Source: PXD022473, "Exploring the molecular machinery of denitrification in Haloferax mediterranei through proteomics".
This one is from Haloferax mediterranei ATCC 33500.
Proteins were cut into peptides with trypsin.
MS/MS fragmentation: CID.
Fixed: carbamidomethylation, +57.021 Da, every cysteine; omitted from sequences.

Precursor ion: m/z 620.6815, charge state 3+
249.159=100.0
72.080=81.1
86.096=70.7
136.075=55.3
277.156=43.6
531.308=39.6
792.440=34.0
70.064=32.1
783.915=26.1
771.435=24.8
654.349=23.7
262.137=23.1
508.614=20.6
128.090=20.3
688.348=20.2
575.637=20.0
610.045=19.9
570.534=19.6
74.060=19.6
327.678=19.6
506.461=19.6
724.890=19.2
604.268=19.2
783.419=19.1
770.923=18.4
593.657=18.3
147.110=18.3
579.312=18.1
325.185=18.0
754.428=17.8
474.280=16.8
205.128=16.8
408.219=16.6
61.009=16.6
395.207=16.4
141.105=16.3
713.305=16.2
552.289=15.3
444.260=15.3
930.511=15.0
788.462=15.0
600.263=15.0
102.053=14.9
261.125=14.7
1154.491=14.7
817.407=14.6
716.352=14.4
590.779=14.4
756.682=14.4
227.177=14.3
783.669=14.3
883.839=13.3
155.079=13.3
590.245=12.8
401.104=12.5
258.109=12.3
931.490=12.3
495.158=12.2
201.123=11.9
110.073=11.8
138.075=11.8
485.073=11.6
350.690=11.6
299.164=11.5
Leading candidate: LYPNLDTLVEK[Carbamyl]GLVDK
Reliability: 25%
Peak annotations: [(70.06, "imm P"), (72.08, "imm V"), (74.06, "y_1^2"), (86.10, "imm L/I"), (102.05, "imm E"), (136.08, "imm Y"), (147.11, "y_1"), (249.16, "a_2"), (262.14, "y_2"), (277.16, "b_2"), (325.19, "internal PNL"), (474.28, "y_4"), (531.31, "y_5"), (716.35, "b_6"), (783.42, "y_14-H2O^2"), (783.92, "y_14-NH3^2"), (792.44, "y_14^2"), (817.41, "b_7"), (930.51, "b_8")]